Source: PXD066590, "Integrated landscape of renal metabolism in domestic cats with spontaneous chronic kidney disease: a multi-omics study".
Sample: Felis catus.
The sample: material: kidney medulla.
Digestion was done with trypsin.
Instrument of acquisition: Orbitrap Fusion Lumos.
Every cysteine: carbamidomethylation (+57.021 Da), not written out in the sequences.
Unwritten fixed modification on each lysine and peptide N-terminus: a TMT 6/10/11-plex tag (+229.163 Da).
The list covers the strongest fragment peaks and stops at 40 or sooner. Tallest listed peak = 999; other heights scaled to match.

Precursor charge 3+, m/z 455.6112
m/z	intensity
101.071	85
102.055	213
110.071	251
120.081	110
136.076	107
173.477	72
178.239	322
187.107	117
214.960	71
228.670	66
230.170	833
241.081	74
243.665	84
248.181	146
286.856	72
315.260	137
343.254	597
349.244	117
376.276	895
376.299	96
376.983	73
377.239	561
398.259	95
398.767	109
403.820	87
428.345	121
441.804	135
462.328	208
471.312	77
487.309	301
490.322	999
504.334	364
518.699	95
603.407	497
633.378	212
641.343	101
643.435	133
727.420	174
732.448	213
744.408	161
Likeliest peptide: IFELEQK, likely / IFLEEQK, long shot
Two adjacent residues could be the other way round.
Observed mass: 1363.812 Da
Explained peaks, assuming the first:
ion	m/z
Imm-Q	101.071
Imm-E	102.055
Imm-F	120.081
intact tag	230.170
a1	315.260
b1	343.254
y1	376.276
a2	462.328
y2-NH3	487.309
b2	490.322
y2	504.334
y3	633.378
b4	732.448